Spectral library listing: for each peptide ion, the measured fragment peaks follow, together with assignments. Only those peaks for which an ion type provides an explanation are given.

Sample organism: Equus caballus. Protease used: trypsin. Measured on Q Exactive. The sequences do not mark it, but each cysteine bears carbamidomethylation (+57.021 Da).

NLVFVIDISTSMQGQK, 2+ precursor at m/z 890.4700
200.140 <872> <a2>
219.149 <248> <int. VF-28>
228.135 <999> <b2>
247.145 <277> <int. VF>
327.203 <920> <b3>
332.193 <243> <y3>
460.252 <110> <y4>
474.272 <195> <b4>
678.321 <261> <y6>
866.399 <284> <y8>
1094.515 <189> <y10>
1207.595 <240> <y11>
1453.736 <192> <y13>
Reliability: 99%